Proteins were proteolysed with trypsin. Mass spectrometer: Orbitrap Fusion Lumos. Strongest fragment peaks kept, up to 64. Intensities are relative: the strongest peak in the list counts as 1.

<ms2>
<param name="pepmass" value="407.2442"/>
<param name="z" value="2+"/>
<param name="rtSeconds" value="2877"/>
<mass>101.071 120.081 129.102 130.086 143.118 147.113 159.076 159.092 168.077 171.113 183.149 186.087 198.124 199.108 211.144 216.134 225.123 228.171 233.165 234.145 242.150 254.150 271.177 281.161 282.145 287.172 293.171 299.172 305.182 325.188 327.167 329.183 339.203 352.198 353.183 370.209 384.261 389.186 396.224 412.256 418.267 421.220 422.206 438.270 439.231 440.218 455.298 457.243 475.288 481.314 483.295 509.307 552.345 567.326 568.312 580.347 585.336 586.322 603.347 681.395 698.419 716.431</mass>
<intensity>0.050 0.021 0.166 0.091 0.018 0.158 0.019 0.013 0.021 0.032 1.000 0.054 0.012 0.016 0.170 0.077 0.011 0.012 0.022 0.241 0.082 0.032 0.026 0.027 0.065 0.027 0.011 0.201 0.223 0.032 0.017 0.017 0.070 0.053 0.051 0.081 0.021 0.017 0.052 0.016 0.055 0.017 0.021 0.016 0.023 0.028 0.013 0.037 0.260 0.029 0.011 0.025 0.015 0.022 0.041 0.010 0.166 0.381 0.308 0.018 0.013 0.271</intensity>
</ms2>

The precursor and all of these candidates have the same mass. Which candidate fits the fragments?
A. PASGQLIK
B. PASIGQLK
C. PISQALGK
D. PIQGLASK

Final answer: D, PIQGLASK. Looking at matched b and y ions, we get 2 for A, 2 for B, 4 for C and 12 for D.

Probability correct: 99%
Explained peaks:
147.113 y1
234.145 y2
305.182 y3
418.267 y4
475.288 y5
603.347 y6
716.431 y7
211.144 b2
339.203 b3
396.224 b4
509.307 b5
580.347 b6
129.102 y1-18
130.086 y1-17
216.134 y2-18
287.172 y3-18
585.336 y6-18
586.322 y6-17
293.171 y6-18^2
698.419 y7-18
183.149 a2
481.314 a5
143.118 internal-GL-28
159.076 internal-AS
171.113 internal-GL
186.087 internal-QG
242.150 internal-IQ
299.172 internal-IQG
329.183 internal-GLAS
370.209 internal-QGLA
412.256 internal-IQGL
101.071 Q immonium